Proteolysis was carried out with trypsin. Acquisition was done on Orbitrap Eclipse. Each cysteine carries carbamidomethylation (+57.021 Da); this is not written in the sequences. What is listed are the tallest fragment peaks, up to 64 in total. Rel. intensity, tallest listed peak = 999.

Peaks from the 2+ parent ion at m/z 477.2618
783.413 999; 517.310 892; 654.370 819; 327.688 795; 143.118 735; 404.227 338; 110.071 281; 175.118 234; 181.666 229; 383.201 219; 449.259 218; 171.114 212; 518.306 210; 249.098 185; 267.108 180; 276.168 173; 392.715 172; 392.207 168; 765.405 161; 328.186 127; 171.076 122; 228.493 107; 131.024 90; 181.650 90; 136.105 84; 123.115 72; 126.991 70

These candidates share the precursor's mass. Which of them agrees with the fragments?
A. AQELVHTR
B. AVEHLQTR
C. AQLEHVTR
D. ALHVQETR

Answer B: AVEHLQTR. Matched b and y ions by option: 2 for A, 9 for B, 2 for C and 2 for D.

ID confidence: confident
Assigned peaks:
y1 +R 175.118
y2 +T 276.168
y3 +Q 404.227
y4 +L 517.310
y5 +H 654.370
y5^2+ 327.688
y6 +E 783.413
y6^2+ 392.207
b2 +AV 171.114
y6-18 765.405
y6-18^2+ 383.201
a2 143.118
int. EH-18 249.098
int. EH 267.108
H immonium 110.071